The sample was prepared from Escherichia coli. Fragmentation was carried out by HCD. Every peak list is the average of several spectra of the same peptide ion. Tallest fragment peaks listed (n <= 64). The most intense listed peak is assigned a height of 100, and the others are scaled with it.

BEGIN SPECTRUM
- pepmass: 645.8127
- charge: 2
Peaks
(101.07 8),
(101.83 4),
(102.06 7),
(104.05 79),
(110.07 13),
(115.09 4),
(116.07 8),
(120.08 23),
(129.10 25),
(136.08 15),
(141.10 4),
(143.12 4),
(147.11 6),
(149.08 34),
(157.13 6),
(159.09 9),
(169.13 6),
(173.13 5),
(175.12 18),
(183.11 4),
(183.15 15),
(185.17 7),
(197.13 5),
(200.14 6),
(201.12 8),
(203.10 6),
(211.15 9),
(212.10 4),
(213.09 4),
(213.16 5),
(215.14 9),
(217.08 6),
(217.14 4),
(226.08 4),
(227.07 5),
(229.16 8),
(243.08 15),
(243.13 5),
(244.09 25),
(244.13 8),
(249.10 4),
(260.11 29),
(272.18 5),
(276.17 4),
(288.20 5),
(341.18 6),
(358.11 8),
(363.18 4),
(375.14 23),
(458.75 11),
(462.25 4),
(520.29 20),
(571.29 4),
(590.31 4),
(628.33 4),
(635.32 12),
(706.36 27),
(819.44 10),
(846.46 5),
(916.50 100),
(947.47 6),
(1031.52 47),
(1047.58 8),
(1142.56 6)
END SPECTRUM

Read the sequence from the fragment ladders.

The precursor sits at m/z 645.8127 with charge 2+, so the neutral mass is 1289.611 Da.

Stepping through the y ions from the C-terminus, beginning from water plus a proton (19.018):
y1 175.12: +156.10 = R
y2 276.17: +101.05 = T
y4 520.29: +244.12 = a gap that could be F + P, or L/I + M
y5 635.32: +115.03 = D
y6 706.36: +71.04 = A
y7 819.44: +113.08 = L/I
y8 916.50: +97.06 = P
y9 1031.52: +115.02 = D
How far from the last y ion to MH+? 259.10 = a gap that could be C + R, or M + Q

b ladder as read from the N-terminus, with a proton (1.007) as the base:
b2 260.11: +259.10 = a gap that could be C + R, or M + Q
b3 375.14: +115.03 = D

The steps fix (259.10 Da)DPLAD(244.12 Da)TR, where a mass stands for residues that they leave open. Leu and Ile weigh the same, so both are written L.

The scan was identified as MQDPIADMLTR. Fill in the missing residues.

MQ accounts for the 259.10 gap (calc. 259.099).
ML accounts for the 244.12 gap (calc. 244.125).
Its calculated mass is 1289.611 Da, and the precursor gives 1289.611.

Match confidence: 99%
Assigned peaks: 101.07 is immonium Q; 104.05 is immonium M; 175.12 is y1; 183.15 is PI-CO internal; 197.13 is LT-H2O internal; 211.15 is PI internal; 213.09 is DP internal; 215.14 is LT internal; 243.08 is b2-NH3; 244.09 is QD internal; 260.11 is b2; 276.17 is y2; 358.11 is b3-NH3; 375.14 is b3; 458.75 is y8++; 520.29 is y4; 571.29 is y10-H2O++; 635.32 is y5; 706.36 is y6; 819.44 is y7; 916.50 is y8; 1031.52 is y9; 1142.56 is y10-NH3